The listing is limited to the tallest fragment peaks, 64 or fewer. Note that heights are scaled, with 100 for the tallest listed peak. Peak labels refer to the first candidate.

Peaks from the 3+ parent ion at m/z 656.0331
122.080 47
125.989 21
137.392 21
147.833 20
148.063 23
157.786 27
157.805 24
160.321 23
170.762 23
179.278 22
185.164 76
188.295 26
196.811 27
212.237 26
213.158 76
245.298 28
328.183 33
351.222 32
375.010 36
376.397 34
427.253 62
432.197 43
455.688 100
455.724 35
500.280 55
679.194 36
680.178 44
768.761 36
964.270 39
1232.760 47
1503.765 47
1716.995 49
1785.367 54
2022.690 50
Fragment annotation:
- y4, 500.280
- b2 +IV, 213.158
- b3 +D, 328.183
- b4 +V, 427.253
- a2, 185.164
Peptide candidates:
#1 IVDVLVQLLNTEEPVER [0.90]
Modifications: none | Elemental formula: C87H148N22O29 | Precursor mass error: -0.4 ppm | Backbone bonds with an ion: 4 of 16 | Neutral mass: 1965.077 Da | Stretches of unproven order: I1-V2, L5-E13, P14-R17

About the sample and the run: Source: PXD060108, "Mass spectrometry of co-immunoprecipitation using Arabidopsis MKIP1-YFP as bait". This one is from Arabidopsis thaliana. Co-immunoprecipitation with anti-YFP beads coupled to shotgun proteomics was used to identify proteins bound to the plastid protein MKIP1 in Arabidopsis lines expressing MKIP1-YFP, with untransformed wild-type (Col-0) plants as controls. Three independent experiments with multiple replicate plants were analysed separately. The sample: strain: Col-0; extract: anti-YFP co-immunoprecipitate. The digesting enzyme was trypsin. Recorded on Q Exactive. Fragments with a clear isotope pattern were recalculated as singly charged ions.